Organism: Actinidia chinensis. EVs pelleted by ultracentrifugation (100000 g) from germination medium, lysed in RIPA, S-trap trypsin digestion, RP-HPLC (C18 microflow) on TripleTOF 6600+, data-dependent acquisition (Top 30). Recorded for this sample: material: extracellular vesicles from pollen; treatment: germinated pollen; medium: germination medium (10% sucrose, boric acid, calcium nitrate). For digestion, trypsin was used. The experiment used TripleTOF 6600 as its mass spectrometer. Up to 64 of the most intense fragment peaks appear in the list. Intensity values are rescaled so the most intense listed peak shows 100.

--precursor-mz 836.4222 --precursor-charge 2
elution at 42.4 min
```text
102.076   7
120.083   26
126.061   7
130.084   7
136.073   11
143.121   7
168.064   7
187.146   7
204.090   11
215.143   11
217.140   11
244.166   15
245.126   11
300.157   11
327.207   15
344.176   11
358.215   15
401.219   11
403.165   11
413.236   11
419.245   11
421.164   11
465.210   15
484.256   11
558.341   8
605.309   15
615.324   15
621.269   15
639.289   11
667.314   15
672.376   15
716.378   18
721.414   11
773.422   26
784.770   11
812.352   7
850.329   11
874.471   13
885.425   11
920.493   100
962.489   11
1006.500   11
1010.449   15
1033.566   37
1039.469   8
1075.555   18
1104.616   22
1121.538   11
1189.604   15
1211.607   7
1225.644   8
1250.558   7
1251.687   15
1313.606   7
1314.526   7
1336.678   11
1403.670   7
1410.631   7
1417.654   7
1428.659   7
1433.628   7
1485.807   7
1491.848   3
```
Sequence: ADFSFALFTGGLSNPK, probability 99%
Calculated mass: 1670.8304 Da; Precursor mass error: -0.3 ppm; Explained intensity: 43%; Backbone bonds with an ion: 10 of 15; Measured neutral mass: 1670.830 Da; Stretches of unproven order: A1-D2, F3-S4, L12-S13, P15-K16
Fragment matches: 244.166 (y2) | 358.215 (y3) | 558.341 (y5) | 672.376 (y7) | 773.422 (y8) | 920.493 (y9) | 1033.566 (y10) | 1104.616 (y11) | 1251.687 (y12) | 1485.807 (y14) | 421.164 (b4) | 639.289 (b6) | 1428.659 (b14) | 130.084 (y1-17) | 403.165 (b4-18) | 621.269 (b6-18) | 1039.469 (b10-18) | 120.083 (imm. F)